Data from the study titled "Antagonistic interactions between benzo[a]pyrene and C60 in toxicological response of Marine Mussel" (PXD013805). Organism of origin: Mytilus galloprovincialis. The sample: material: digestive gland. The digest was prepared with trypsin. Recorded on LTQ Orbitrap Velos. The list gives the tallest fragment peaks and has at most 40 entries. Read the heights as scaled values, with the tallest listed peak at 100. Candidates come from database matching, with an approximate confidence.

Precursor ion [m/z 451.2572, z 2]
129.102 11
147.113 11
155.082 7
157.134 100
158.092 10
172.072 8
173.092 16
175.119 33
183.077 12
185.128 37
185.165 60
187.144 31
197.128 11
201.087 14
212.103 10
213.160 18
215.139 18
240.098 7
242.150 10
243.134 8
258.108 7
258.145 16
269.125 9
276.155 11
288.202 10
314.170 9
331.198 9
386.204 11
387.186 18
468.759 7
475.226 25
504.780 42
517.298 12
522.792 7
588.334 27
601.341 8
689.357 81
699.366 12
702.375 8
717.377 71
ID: ALEALQEK
Match probability: 0.98
Molecular formula: C39H68N10O14 | Error: +9.1 ppm | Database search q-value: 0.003 | Observed mass: 900.500 Da
Marked peaks:
129.102,y1-H2O
147.113,y1
157.134,a2
173.092,int EA-CO
183.077,int EA-H2O
185.128,b2
201.087,int EA
215.139,int LE-CO
240.098,int QE-H2O
242.150,int LQ
243.134,int LE
258.108,int QE
258.145,y2-H2O
276.155,y2
314.170,b3
386.204,y3-H2O
387.186,y3-NH3
517.298,y4
588.334,y5
699.366,y6-H2O
717.377,y6